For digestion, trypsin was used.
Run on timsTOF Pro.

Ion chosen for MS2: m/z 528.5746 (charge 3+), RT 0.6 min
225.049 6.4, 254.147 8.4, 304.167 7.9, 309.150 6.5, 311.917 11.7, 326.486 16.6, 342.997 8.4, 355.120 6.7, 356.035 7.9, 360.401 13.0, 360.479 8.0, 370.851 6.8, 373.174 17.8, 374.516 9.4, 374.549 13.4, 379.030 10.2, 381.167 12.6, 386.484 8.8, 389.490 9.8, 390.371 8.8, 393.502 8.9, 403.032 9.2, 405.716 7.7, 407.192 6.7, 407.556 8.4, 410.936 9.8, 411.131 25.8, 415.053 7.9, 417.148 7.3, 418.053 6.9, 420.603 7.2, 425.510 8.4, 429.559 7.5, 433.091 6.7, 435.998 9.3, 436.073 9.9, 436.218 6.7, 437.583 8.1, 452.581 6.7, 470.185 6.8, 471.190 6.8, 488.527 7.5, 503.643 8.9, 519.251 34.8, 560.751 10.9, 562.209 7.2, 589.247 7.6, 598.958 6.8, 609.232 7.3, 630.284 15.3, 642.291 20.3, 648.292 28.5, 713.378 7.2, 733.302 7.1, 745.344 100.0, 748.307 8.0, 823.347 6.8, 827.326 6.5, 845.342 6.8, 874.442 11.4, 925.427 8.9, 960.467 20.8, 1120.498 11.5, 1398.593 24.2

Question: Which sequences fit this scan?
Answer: GKDYC(cam)SKPEGADTR (confident, 99%)

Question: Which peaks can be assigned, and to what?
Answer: y7++ 373.174, int(KDY) 407.192, int(YC(cam)S) 411.131, int(PEGAD) 470.185, y5 519.251, y10++ 560.751, y6-H2O 630.284, y11++ 642.291, y6 648.292, y7 745.344, y9 960.467, y10 1120.498, y12 1398.593

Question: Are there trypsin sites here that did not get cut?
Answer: Count: 1. Location: after K2.

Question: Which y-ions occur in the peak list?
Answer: y5, y6, y7, y9, y10, y11 and y12.